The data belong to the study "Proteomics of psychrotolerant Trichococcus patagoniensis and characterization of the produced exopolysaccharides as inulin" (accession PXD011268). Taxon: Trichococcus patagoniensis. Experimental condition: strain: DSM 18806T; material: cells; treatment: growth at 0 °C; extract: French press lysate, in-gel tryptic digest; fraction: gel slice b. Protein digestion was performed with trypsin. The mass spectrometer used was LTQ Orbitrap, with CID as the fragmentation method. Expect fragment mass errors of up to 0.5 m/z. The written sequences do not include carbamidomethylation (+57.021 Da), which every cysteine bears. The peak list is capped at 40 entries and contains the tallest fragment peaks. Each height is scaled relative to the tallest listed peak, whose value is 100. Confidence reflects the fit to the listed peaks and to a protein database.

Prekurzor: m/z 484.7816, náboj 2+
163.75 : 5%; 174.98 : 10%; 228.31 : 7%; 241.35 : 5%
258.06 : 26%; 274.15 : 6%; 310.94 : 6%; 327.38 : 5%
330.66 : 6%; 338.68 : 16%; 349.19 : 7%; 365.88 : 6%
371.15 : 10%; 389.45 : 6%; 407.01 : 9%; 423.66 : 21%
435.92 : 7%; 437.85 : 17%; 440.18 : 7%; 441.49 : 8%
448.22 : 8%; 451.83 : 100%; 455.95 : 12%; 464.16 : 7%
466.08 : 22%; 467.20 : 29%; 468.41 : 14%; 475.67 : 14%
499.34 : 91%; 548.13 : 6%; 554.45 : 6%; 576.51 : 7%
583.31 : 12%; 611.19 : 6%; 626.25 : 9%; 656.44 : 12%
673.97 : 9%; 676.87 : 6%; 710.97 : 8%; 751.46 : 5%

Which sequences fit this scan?
EQVLPGAVR
Assignment confidence: 95%

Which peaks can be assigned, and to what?
ion	m/z
y1	174.98
y2	274.15
y5	499.34
b2	258.06
parent-H2O^2	475.67

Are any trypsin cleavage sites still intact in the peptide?
No missed cleavages.